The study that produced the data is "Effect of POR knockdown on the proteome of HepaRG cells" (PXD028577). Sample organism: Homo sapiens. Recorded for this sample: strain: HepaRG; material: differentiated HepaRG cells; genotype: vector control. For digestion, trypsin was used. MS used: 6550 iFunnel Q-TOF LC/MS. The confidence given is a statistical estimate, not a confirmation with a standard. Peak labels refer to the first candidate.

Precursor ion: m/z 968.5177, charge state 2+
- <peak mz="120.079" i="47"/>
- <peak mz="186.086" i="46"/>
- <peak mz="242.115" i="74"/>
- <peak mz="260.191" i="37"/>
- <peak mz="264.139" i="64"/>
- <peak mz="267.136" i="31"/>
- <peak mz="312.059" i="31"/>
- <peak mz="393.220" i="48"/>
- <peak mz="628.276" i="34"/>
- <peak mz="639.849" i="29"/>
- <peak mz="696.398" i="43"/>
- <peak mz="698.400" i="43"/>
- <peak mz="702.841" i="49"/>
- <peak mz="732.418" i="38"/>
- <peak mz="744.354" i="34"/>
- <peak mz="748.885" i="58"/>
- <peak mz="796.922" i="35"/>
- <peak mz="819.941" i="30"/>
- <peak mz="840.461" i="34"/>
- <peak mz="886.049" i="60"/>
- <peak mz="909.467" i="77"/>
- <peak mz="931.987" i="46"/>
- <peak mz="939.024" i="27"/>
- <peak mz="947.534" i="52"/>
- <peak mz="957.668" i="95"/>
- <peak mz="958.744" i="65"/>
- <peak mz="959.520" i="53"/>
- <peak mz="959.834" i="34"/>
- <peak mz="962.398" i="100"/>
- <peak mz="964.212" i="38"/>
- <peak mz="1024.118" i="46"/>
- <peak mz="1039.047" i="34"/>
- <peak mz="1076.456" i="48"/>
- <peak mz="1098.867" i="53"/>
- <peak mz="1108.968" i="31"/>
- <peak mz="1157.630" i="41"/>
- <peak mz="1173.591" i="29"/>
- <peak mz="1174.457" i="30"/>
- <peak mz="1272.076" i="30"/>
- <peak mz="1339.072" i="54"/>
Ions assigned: 909.47 y7+, 732.42 y12++, 796.92 y13++ +E, 959.52 p-H2O++, 120.08 immonium F
Putative peptide: LETEIEALKEELLFMK
Probability: 40%
Alternative assignments: something unlisted (60%)
Measured neutral mass: 1935.021 Da